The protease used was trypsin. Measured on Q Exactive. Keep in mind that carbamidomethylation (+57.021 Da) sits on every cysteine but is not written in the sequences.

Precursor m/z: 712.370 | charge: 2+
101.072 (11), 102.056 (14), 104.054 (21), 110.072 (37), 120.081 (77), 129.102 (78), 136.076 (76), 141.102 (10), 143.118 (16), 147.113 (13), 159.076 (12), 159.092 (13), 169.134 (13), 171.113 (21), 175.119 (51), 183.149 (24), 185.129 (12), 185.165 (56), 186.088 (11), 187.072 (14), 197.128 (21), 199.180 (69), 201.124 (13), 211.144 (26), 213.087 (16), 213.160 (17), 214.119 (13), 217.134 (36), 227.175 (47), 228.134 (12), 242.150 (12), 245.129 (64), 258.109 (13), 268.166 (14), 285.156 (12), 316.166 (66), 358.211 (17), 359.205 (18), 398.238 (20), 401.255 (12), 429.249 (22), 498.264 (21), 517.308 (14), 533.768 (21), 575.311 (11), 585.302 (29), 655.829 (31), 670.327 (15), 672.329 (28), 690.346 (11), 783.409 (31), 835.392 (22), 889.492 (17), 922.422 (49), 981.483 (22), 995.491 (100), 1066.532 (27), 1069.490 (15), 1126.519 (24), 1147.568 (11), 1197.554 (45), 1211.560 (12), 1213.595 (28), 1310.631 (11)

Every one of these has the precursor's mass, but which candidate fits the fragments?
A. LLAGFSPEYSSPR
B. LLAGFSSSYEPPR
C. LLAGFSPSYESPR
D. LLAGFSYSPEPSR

D, peptide LLAGFSYSPEPSR. Match counts for b and y ions: 10 for A, 10 for B, 10 for C and 12 for D.

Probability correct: 90%
Fragment annotation:
- 102.056: immonium E
- 120.081: immonium F
- 136.076: immonium Y
- 175.119: y1
- 199.180: a2
- 227.175: b2
- 242.150: internal LAG
- 245.129: y2-NH3
- 359.205: y3
- 585.302: y5
- 655.829: y12(2+)
- 672.329: y6
- 835.392: y7
- 922.422: y8
- 1069.490: y9
- 1126.519: y10
- 1197.554: y11
- 1310.631: y12
Looks chimeric with: IPFAPDIGDVSHR, 2+, precursor 712.37. Ions: b2 211.144, b3 358.211, b4 429.249, y6 670.327, y7 783.409, y9 995.491, y10 1066.532, y11 1213.595